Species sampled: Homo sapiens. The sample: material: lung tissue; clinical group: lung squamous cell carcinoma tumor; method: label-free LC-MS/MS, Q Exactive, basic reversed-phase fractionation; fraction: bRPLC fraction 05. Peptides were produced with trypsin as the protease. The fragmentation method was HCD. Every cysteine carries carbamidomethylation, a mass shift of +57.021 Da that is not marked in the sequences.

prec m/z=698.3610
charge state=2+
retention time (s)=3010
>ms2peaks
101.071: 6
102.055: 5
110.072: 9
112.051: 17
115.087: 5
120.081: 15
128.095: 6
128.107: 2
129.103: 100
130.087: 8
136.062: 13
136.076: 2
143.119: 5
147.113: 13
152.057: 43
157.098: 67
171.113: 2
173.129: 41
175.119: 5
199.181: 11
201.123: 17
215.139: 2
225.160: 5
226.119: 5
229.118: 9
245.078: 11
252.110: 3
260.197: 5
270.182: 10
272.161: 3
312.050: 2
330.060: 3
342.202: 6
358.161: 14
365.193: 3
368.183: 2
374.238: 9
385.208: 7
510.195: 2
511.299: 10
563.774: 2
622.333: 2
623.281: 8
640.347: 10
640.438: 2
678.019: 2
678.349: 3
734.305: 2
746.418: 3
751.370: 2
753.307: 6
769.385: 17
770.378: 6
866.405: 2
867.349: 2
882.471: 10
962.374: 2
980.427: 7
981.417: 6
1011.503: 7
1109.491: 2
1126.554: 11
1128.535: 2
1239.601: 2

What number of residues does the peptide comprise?
The peptide has 11 residues.

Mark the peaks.
102.06 is immonium E, 110.07 is immonium H, 129.10 is a1, 130.09 is y1-NH3, 147.11 is y1, 157.10 is b1, 201.12 is LD-CO internal, 229.12 is LD internal, 245.08 is DE internal, 252.11 is HN internal, 260.20 is y2, 270.18 is b2, 358.16 is LDE internal, 365.19 is HNI internal, 374.24 is y3, 385.21 is b3, 510.20 is EEHN internal, 511.30 is y4, 563.77 is y9++, 622.33 is y5-H2O, 640.35 is y5, 751.37 is y6-H2O, 769.39 is y6, 882.47 is y7, 1011.50 is y8, 1126.55 is y9

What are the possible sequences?
1) (carb)-ILDEIEEHNIK, 0.99

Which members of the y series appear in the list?
y1, y2, y3, y4, y5, y6, y7, y8 and y9.

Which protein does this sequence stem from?
Septin-2 (SEPTIN2, Q15019), residues 199 to 209.